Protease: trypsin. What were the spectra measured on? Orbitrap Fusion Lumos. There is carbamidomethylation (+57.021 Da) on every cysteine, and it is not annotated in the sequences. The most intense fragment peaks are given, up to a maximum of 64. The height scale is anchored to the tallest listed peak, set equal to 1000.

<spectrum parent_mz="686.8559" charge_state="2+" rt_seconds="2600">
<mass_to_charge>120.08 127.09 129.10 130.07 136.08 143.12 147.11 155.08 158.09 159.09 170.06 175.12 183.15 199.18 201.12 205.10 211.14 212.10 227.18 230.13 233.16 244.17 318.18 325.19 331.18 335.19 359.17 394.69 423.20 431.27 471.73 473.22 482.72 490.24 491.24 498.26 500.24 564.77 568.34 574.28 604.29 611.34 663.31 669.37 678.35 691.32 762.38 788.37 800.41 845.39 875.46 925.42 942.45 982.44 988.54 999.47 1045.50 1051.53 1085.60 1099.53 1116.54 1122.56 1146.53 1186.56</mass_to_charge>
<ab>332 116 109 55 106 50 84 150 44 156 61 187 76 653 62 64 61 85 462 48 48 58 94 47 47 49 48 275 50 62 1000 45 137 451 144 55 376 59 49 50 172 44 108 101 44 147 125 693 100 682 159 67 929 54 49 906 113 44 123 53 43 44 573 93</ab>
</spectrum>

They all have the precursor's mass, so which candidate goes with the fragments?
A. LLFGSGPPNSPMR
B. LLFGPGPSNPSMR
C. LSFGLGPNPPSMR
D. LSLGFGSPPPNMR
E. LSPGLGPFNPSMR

The answer is B.

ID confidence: 99%
Fragment ions: 120.08 (imm. F) | 127.09 (internal-GP-CO) | 155.08 (internal-GP) | 158.09 (y1-NH3) | 175.12 (y1) | 199.18 (a2) | 205.10 (internal-FG) | 212.10 (internal-NP) | 227.18 (b2) | 318.18 (internal-LFG) | 359.17 (internal-FGPG) | 394.69 (y7(2+)) | 423.20 (y8(2+)) | 431.27 (b4) | 471.73 (y9(2+)) | 473.22 (y4-NH3) | 490.24 (y4) | 500.24 (y10(2+)) | 564.77 (y11-H2O(2+)) | 604.29 (y5) | 678.35 (precursor-NH3(2+)) | 691.32 (y6) | 788.37 (y7) | 845.39 (y8) | 925.42 (y9-NH3) | 942.45 (y9) | 982.44 (y10-NH3) | 999.47 (y10) | 1146.53 (y11)